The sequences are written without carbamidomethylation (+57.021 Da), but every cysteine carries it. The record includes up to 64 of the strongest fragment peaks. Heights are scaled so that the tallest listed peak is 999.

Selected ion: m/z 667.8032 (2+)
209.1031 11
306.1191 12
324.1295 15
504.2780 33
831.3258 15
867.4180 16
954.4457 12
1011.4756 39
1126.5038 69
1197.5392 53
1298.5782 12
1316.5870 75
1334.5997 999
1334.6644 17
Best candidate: HADGSTFDEVTR
Reliability: 99%
Runners-up: none close
Modifications: none
Molecular formula: C55H83N17O22
Monoisotopic mass: 1333.5899 Da
Precursor mass error: +1.5 ppm
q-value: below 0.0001
Protein match: Methylcrotonyl-CoA carboxylase biotin-containing subunit (CCNA_02250, A0A0H3C9X8)
Residues: 533-544
Species: Caulobacter vibrioides
Assigned peaks: 1334.5997 precursor | 1126.5038 y10 | 1197.5392 y11 | 1011.4756 y9 | 504.2780 y4 | 867.4180 y7 | 324.1295 b3 | 831.3258 b8 | 954.4457 y8 | 306.1191 b3-18 | 209.1031 b2

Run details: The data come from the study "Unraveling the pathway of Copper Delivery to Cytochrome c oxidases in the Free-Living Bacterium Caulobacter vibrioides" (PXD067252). The specimen is from Caulobacter vibrioides NA1000. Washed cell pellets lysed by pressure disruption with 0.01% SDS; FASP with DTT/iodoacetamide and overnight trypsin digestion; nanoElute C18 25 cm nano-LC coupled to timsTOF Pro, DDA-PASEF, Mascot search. The sample: strain: NA1000; material: whole cells. The proteins underwent trypsin digestion. What were the spectra measured on? timsTOF Pro.